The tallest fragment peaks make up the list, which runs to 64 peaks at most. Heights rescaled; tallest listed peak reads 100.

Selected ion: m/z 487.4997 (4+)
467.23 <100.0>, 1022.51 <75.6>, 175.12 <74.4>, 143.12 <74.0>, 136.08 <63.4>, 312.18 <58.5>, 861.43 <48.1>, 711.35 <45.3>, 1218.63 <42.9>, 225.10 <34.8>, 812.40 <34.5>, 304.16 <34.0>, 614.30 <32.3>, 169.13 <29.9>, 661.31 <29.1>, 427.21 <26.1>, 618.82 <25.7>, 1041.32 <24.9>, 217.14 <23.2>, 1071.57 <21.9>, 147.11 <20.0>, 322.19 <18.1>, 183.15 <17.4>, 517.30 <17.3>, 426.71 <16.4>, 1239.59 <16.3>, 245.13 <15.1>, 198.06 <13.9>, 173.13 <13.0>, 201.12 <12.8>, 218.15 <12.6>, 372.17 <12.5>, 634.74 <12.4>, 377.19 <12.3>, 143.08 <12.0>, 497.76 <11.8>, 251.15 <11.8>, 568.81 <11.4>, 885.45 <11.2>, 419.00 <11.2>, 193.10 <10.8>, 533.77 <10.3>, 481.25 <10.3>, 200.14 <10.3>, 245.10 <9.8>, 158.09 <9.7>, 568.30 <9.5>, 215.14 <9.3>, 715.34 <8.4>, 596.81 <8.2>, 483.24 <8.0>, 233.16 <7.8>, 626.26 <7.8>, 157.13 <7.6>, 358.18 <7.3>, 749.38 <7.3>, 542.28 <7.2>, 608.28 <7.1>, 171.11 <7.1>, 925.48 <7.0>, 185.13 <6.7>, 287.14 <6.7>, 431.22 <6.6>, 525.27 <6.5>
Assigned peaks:
175.12: y1 +R
304.16: y2 +E
467.23: y3 +Y
614.30: y4 +F
711.35: y5 +P
812.40: y6 +T
925.48: y7 +I
171.11: b2 +GI
542.28: b5 +SHF
885.45: b8 +ITE
1022.51: b9 +H
568.30: b10++ +I
618.82: b11++ +T
158.09: y1-NH3
287.14: y2-NH3
377.19: b4-H2O
1218.63: b11-H2O
143.12: a2
483.24: precursor-NH3++++
173.13: IS-CO internal
201.12: IS internal
215.14: IT internal
217.14: PF-CO internal
225.10: SH internal
245.13: PF internal
251.15: HI internal
372.17: SHF internal
136.08: imm. Y
Peptide call: GISHFITEHITPFYER
Chance of being right: 99%
Modifications: none | Theoretical neutral mass: 1945.9686 Da | Mass error: +0.5 ppm | Explained intensity: 59% | Bonds covered: 10 of 15 | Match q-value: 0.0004 | Precursor neutral mass: 1945.970 Da

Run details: The biological source of the sample is Enterobacter cloacae. Conditions of this sample: strain: ATCC 23355; material: cell lysate; extract: streptavidin enrichment of click-labelled proteins. Protease for the digest: trypsin. The data come from Q Exactive Plus. Where isotope peaks gave a fragment's charge, it was converted to its singly charged m/z.